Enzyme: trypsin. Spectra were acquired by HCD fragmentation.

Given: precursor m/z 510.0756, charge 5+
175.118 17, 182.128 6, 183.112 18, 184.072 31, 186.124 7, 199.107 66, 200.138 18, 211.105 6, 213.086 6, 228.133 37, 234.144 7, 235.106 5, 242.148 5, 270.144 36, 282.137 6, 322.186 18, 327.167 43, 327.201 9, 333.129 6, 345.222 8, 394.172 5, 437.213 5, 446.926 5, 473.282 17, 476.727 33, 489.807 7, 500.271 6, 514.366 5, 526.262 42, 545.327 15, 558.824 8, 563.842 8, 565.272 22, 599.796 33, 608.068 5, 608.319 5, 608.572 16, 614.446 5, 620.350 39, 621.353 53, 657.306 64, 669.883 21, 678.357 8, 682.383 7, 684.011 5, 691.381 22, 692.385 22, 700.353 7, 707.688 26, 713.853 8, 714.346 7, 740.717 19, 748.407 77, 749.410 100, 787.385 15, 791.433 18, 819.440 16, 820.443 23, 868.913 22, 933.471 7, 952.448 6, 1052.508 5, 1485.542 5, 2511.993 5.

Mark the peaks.
234.144 = y2; 394.172 = y3; 952.448 = y8; 476.727 = y8^2; 526.262 = y9^2; 599.796 = y10^2; 657.306 = y11^2; 713.853 = y12^2; 787.385 = y13^2; 868.913 = y14^2; 684.011 = y17^3; 707.688 = y18^3; 740.717 = y19^3; 228.133 = b2; 327.201 = b3; 748.407 = b13^2; 211.105 = b2-NH3; 200.138 = a2

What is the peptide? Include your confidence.
VQVVAGKKYFIDFVARETTC[Carbamidomethyl]SK
Posterior probability: 99%

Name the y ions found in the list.
y2, y3, y8, y9, y10, y11, y12, y13, y14, y17, y18 and y19.

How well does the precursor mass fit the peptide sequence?
The computed m/z is 510.0745; the error is therefore +2.1 ppm.